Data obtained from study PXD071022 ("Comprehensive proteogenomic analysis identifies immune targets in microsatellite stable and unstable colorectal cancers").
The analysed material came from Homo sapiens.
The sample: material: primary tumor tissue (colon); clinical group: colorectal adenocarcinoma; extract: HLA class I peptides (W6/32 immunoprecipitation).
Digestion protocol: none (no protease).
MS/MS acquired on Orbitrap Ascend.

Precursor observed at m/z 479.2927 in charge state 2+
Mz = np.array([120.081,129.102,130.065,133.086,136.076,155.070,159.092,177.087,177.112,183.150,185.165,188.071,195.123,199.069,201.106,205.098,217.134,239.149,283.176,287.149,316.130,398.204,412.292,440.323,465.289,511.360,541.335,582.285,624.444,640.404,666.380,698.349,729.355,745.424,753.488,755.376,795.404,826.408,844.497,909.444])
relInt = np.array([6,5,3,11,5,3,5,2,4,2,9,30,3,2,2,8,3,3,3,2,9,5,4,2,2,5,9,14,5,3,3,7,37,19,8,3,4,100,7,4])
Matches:
- IVKVAIEW - very high
Modifications: none; Matched intensity: 22%; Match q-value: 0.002
Annotated peaks:
- W immonium, 159.09
- a2, 185.17
- y1, 205.10
- y2-H2O, 316.13
- int(KVAI), 412.29
- b4, 440.32
- b5, 511.36
- b6, 624.44
- y6, 745.42
- b7, 753.49
- y7, 844.50